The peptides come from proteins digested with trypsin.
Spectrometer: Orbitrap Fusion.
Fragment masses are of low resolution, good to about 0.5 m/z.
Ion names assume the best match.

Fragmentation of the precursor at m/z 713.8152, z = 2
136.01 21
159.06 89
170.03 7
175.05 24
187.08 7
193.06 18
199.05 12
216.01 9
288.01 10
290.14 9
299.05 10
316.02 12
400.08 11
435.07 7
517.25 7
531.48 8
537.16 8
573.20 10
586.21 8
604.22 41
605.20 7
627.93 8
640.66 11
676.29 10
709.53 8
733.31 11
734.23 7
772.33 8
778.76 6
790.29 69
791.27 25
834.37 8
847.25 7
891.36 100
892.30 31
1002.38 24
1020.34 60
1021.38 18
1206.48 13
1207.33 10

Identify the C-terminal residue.
R, arginine.

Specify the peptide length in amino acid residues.
Residue count: 12.

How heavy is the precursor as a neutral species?
Subtract 1.00728 from the m/z and multiply the result by 2: 1425.616 Da.

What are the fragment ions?
136.01: Y immonium, 159.06: W immonium, 175.05: y1, 193.06: a2, 290.14: y2, 517.25: y4, 586.21: y5-H2O, 604.22: y5, 605.20: y5 iso1, 676.29: b6-H2O or y11-H2O^2, 733.31: y6, 772.33: y7-H2O, 790.29: y7, 791.27: y7 iso1, 891.36: y8, 892.30: y8 iso1, 1002.38: y9-H2O, 1020.34: y9, 1021.38: y9 iso1, 1206.48: y10, 1207.33: y10 iso1

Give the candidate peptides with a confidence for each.
GYWETGESNLDR
Confidence: 0.99

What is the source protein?
magnesium chelatase (Tery_3224, Q10ZI2), residues 1302 to 1313.